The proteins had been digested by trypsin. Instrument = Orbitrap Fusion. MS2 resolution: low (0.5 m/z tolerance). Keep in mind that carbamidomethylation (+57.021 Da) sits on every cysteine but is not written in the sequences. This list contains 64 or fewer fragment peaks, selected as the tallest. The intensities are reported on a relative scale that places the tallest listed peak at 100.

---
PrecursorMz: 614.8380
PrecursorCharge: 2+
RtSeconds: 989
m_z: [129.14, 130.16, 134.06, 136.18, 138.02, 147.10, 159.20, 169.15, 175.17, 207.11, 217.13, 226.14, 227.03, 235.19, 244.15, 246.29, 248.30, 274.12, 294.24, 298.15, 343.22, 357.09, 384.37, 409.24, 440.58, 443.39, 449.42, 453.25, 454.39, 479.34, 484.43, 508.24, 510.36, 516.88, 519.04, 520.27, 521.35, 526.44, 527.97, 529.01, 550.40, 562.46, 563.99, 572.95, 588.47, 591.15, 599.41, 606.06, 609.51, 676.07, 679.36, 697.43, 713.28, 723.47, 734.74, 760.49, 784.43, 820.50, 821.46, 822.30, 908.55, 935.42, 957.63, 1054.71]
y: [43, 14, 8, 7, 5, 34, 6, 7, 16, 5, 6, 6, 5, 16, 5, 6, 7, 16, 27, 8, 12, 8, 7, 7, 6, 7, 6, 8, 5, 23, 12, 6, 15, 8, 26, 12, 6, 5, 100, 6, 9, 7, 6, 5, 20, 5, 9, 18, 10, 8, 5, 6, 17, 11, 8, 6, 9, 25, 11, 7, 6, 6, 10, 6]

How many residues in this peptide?
The peptide is 11 residues long.

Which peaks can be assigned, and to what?
m/z 294.24: y2 +FK
m/z 820.50: y7
m/z 957.63: y8 +H
m/z 479.34: y8(2+)
m/z 1054.71: y9 +P
m/z 527.97: y9(2+)
m/z 175.17: b2 +SS
m/z 409.24: b4 +PH
m/z 935.42: b9
m/z 129.14: y1-H2O
m/z 519.04: y9-H2O(2+)
m/z 244.15: a3
m/z 147.10: y1 or a2
m/z 606.06: parent-H2O(2+)
m/z 821.46: y7 13C

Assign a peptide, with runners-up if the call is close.
SSPHGKDLLFK - 99%

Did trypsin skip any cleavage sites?
The count is 1, after K6.

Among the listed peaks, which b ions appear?
b2, b4 and b9.

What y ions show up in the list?
y2, y7, y8 and y9.

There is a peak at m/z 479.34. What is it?
m/z: 479.34 | Ion: y8(2+) | Description: the last 8 residues (HGKDLLFK), charge 2+